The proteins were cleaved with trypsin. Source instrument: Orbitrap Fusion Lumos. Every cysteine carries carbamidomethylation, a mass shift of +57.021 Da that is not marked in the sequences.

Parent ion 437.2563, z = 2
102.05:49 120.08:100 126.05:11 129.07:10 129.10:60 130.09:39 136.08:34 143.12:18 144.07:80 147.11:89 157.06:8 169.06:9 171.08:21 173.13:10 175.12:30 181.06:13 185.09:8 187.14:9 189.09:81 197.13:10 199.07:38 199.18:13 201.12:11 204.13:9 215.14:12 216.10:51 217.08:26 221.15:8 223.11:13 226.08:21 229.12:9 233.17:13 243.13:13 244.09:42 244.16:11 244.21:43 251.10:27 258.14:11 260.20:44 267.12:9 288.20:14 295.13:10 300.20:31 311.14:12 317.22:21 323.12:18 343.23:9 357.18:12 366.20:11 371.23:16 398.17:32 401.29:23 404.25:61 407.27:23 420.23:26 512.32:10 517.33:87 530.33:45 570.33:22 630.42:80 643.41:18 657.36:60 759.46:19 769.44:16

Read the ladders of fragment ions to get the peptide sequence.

The neutral mass of the precursor (m/z 437.2563, 2+) is 872.498 Da.

The y series goes from the C-terminus, and its starting value is water plus a proton (19.018):
y1 147.11: +128.09 = K
y2 260.20: +113.09 = L/I
y3 317.22: +57.02 = G
y4 404.25: +87.03 = S
y5 517.33: +113.08 = L/I
y6 630.42: +113.09 = L/I
y7 759.46: +129.04 = E
MH+ minus the last y ion: 114.05 = N

b ladder, read from the N-terminal end, beginning with a proton (1.007):
b2 244.09: +243.08 = perhaps D + Q, or E + N, or G + W (order unknown)
b3 357.18: +113.09 = L/I

The matched sequence, NELLSGIK, has a theoretical mass of 872.497 Da. Telling L from I takes more than these masses.

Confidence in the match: almost certain, 99%
Annotation:
147.11	y1
260.20	y2
317.22	y3
404.25	y4
517.33	y5
630.42	y6
759.46	y7
244.09	b2
357.18	b3
129.10	y1-H2O
130.09	y1-NH3
371.23	y7-H2O 2+
226.08	b2-H2O
216.10	a2
258.14	int(LSG)
102.05	immonium E